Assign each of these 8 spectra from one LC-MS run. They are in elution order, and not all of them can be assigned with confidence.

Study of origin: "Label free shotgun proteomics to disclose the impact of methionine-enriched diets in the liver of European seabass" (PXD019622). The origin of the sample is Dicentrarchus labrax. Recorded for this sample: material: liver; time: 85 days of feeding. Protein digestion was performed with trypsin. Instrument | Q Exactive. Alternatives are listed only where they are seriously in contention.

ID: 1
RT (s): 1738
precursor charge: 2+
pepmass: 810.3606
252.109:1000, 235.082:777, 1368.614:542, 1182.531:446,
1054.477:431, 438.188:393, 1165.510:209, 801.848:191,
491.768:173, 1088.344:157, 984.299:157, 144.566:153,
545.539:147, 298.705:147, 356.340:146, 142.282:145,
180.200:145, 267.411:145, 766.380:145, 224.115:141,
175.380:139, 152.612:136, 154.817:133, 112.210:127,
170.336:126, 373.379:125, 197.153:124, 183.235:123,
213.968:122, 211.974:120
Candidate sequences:
1. NHWQC(cam)QYSNNIR [0.90]
Fragment annotation:
m/z 224.115: a2
m/z 235.082: b2-NH3
m/z 252.109: b2
m/z 438.188: b3
m/z 766.380: y6
m/z 801.848: precursor-NH3++
m/z 1054.477: y8
m/z 1165.510: y9-NH3
m/z 1182.531: y9
m/z 1368.614: y10

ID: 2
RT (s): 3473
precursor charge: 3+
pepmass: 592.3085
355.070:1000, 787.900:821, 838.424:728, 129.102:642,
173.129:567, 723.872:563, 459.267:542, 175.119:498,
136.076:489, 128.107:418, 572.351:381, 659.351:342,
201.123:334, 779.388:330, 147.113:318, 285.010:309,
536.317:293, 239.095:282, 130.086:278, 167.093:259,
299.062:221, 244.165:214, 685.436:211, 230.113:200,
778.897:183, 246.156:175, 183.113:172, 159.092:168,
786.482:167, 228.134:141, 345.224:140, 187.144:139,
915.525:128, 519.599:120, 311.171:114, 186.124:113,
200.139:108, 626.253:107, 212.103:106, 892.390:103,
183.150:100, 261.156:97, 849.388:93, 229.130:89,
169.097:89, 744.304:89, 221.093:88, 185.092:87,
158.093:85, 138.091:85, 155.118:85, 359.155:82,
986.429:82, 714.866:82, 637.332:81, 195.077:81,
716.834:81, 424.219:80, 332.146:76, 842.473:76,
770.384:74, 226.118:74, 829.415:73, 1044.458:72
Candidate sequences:
1. VTQEMDRETLINVAR [0.99]
Fragment annotation:
m/z 158.093: y1-NH3
m/z 173.129: a2
m/z 175.119: y1
m/z 183.113: b2-H2O
m/z 200.139: int(IN-CO)
m/z 201.123: b2
m/z 212.103: int(TQ-H2O)
m/z 228.134: int(IN)
m/z 229.130: y2-NH3
m/z 230.113: int(TQ)
m/z 246.156: y2
m/z 311.171: b3-H2O
m/z 345.224: y3
m/z 359.155: int(TQE)
m/z 459.267: y4
m/z 536.317: y9++
m/z 572.351: y5
m/z 659.351: y11++
m/z 685.436: y6
m/z 714.866: y12-H2O++
m/z 723.872: y12++
m/z 778.897: y13-H2O++
m/z 779.388: y13-NH3++
m/z 786.482: y7
m/z 787.900: y13++
m/z 829.415: y14-H2O++
m/z 838.424: y14++
m/z 915.525: y8

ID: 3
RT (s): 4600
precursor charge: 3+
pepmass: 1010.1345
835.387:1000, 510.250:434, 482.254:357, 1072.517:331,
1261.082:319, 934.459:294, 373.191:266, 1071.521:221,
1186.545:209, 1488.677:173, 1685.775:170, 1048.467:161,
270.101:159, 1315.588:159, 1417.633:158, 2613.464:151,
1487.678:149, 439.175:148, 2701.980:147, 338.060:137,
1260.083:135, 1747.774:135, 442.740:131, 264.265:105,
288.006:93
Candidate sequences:
1. VLC(cam)HPSSVDSLSTSAATEDHVSMGGWAAR [0.90]
Fragment annotation:
m/z 373.191: b3
m/z 482.254: a4
m/z 510.250: b4
m/z 835.387: y8
m/z 934.459: y9
m/z 1071.521: y10
m/z 1186.545: y11
m/z 1260.083: y25++
m/z 1315.588: y12
m/z 1487.678: y14
m/z 1488.677: y14 iso1

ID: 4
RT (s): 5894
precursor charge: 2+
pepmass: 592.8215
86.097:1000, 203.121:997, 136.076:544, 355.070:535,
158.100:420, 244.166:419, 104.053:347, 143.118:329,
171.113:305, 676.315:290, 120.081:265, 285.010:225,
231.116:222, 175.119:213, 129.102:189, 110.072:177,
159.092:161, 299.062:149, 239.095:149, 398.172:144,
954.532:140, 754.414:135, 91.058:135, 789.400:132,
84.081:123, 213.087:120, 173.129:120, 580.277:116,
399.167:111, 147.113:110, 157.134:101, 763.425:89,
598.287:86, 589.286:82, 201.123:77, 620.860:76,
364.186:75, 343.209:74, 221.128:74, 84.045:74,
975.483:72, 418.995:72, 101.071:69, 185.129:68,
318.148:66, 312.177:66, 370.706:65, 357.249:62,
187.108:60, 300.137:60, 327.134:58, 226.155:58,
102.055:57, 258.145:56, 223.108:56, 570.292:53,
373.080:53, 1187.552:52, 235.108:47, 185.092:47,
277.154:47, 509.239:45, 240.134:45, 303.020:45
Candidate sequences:
1. MVSLYYALPK [0.99]
Fragment annotation:
m/z 84.081: imm. K-NH3
m/z 86.097: imm. L/I
m/z 104.053: imm. M
m/z 129.102: y1-H2O
m/z 136.076: imm. Y
m/z 147.113: y1
m/z 203.121: a2
m/z 226.155: y2-H2O
m/z 231.116: b2
m/z 244.166: y2
m/z 300.137: b3-H2O
m/z 318.148: b3
m/z 357.249: y3
m/z 364.186: int(SLY)
m/z 398.172: int(YYA)
m/z 754.414: y6
m/z 954.532: y8

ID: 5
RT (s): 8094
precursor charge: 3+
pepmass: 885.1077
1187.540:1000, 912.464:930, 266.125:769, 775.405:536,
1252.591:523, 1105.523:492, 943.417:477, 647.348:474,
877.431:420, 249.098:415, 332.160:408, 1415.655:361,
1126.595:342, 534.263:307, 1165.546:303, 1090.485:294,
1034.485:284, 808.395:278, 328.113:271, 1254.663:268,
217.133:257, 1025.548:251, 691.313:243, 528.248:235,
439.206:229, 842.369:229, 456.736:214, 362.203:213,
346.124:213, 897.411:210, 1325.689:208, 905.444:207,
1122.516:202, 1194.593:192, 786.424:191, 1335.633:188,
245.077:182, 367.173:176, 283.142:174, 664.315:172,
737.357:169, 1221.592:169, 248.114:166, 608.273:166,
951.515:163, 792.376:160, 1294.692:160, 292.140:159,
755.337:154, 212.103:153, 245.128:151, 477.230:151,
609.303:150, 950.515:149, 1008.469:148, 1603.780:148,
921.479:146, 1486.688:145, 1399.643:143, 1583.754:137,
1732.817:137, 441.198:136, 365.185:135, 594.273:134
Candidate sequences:
1. HQTLEQALEDYAQTIHQLANSSR [0.99]
Fragment annotation:
m/z 245.077: int(ED)
m/z 248.114: b2-H2O
m/z 249.098: b2-NH3
m/z 266.125: b2
m/z 332.160: y3-NH3
m/z 367.173: b3
m/z 456.736: y8++
m/z 534.263: y5
m/z 609.303: b5
m/z 647.348: y6
m/z 737.357: b6
m/z 775.405: y7
m/z 808.395: b7
m/z 912.464: y8
m/z 921.479: b8
m/z 1025.548: y9
m/z 1126.595: y10
m/z 1165.546: b10
m/z 1194.593: y21++
m/z 1254.663: y11
m/z 1325.689: y12
m/z 1399.643: b12
m/z 1603.780: y14
m/z 1732.817: y15
Further peaks fit a co-eluting peptide: SVPAYFAETLYYAM(ox)K, 2+, precursor 885.43. Ions: y3 365.185, y4 528.248, y5 691.313, y7 905.444, y8 1034.485, y9 1105.523, y10 1252.591, y11 1415.655, y12 1486.688, y13 1583.754

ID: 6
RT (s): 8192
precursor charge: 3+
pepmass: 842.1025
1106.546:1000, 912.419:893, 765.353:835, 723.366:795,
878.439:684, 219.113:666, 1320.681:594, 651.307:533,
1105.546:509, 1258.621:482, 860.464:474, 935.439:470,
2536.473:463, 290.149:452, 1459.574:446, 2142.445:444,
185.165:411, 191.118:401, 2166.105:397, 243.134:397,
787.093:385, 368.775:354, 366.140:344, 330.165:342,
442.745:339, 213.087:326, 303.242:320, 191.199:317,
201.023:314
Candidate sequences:
1. HELLTEPDLGVTIDLINPDTYR [0.90]
Fragment annotation:
m/z 330.165: int(TID)
m/z 651.307: y5
m/z 723.366: b6
m/z 765.353: y6
m/z 878.439: y7
m/z 935.439: b8
m/z 1105.546: b10
m/z 1106.546: y9
m/z 1320.681: y11

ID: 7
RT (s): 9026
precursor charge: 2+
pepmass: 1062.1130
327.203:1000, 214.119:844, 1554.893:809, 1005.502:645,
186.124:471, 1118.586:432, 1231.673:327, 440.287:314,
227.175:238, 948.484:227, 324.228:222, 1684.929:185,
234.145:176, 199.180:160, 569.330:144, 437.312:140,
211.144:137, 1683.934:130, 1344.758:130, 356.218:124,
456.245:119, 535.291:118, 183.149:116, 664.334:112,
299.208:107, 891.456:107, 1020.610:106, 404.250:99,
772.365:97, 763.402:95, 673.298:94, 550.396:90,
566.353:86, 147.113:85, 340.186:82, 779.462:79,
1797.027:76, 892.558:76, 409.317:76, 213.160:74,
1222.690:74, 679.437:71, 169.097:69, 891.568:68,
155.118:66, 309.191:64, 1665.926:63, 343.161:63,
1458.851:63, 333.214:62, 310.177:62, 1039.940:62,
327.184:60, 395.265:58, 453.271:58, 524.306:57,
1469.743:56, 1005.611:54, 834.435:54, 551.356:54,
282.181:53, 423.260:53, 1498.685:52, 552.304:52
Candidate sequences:
1. NVLLEPLLLLGGGAVEMAVSK [0.99]
Fragment annotation:
m/z 147.113: y1
m/z 183.149: int(PL-CO)
m/z 186.124: a2
m/z 199.180: int(LL-CO)
m/z 211.144: int(PL)
m/z 213.160: int(VL)
m/z 214.119: b2
m/z 227.175: int(LL)
m/z 234.145: y2
m/z 299.208: a3
m/z 309.191: b3-H2O
m/z 310.177: b3-NH3
m/z 324.228: int(PLL)
m/z 327.203: b3
m/z 333.214: y3
m/z 340.186: int(LEP)
m/z 356.218: int(LLE)
m/z 404.250: y4
m/z 423.260: b4-NH3
m/z 437.312: int(PLLL)
m/z 440.287: b4
m/z 453.271: int(LLEP)
m/z 535.291: y5
m/z 550.396: int(PLLLL)
m/z 552.304: b5-NH3
m/z 569.330: b5
m/z 664.334: y6
m/z 763.402: y7
m/z 779.462: b7
m/z 834.435: y8
m/z 891.456: y9
m/z 892.558: b8
m/z 948.484: y10
m/z 1005.502: y11
m/z 1118.586: y12
m/z 1231.673: y13
m/z 1344.758: y14
m/z 1554.893: y16
m/z 1665.926: y17-H2O
m/z 1683.934: y17
m/z 1684.929: y17 iso1
m/z 1797.027: y18

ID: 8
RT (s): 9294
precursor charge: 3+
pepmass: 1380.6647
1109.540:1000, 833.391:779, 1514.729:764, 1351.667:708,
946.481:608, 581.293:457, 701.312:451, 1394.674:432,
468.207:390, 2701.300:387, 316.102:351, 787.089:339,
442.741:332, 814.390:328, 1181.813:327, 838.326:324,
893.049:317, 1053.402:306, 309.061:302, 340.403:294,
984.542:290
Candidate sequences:
1. (pyro)-QVQELIKDGDDAVIVGVFSDEQDAAYEIYIEAC(cam)NALR [0.60]
Fragment annotation:
m/z 468.207: b4
m/z 581.293: b5
m/z 833.391: y7
m/z 946.481: y8
m/z 1109.540: b10
m/z 1351.667: y11
m/z 1394.674: b13
m/z 1514.729: y12